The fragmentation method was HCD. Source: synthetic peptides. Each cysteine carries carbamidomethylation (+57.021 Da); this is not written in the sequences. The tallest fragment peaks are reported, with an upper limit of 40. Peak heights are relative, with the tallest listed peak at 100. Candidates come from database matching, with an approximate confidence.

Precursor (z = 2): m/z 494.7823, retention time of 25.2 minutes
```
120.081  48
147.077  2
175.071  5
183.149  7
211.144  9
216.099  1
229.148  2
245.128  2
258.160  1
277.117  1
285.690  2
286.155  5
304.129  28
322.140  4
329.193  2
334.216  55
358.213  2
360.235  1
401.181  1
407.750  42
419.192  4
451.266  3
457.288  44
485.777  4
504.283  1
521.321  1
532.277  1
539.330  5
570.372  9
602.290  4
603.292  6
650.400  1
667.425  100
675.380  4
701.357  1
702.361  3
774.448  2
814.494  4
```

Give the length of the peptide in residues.
Residue count: 9.

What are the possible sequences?
SSFPLPGRK
How sure: almost certain
Lower-ranked matches: n/a

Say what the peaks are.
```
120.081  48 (imm F)
147.077  2 (a2+)
175.071  5 (b2+)
183.149  7 (internal PL-CO)
211.144  9 (internal PL)
216.099  1 (n/a)
229.148  2 (y4++)
245.128  2 (internal FP)
258.160  1 (n/a)
277.117  1 (n/a)
285.690  2 (y5++)
286.155  5 (n/a)
304.129  28 (b3-H2O+)
322.140  4 (b3+)
329.193  2 (n/a)
334.216  55 (y6++)
358.213  2 (internal FPL)
360.235  1 (y3+)
401.181  1 (b4-H2O+)
407.750  42 (y7++)
419.192  4 (b4+)
451.266  3 (y8++)
457.288  44 (y4+)
485.777  4 (precursor-H2O++)
504.283  1 (a5+)
521.321  1 (internal PLPGR)
532.277  1 (b5+)
539.330  5 (n/a)
570.372  9 (y5+)
602.290  4 (n/a)
603.292  6 (n/a)
650.400  1 (y6-NH3+)
667.425  100 (y6+)
675.380  4 (n/a)
701.357  1 (n/a)
702.361  3 (n/a)
774.448  2 (n/a)
814.494  4 (y7+)
```

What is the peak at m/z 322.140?
The peak at m/z 322.140 is the ion b3+, which here means the first 3 residues (SSF), charge 1+.

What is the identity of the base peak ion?
Identity of m/z 667.425: y6+ - the last 6 residues (PLPGRK), charge 1+.